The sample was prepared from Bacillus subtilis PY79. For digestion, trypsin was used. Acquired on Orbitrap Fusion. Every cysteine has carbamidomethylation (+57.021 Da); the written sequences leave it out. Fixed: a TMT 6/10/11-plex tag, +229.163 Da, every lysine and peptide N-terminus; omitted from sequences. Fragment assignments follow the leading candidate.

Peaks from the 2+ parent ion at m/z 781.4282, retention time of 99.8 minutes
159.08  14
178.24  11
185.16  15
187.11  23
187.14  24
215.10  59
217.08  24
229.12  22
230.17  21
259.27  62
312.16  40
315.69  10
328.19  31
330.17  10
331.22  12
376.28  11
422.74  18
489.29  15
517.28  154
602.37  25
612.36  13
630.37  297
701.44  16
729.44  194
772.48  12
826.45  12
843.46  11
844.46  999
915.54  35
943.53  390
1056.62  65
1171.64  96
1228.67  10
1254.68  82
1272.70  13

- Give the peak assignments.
  331.22  b1+
517.28  b3+
630.37  b4+
729.44  b5+
844.46  b6+
943.53  b7+
1056.62  b8+
1171.64  b9+
1272.70  b10+
159.08  y2-H2O+
612.36  b4-H2O+
826.45  b6-H2O+
1254.68  b10-H2O+
489.29  a3+
602.37  a4+
701.44  a5+
915.54  a7+
187.11  internal VD-CO
215.10  internal VD
217.08  internal DT
229.12  internal ID
312.16  internal IDT-H2O
328.19  internal IVD
330.17  internal IDT
230.17  whole tag

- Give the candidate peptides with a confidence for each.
  * TGEIVDVIDTIAS | 0.99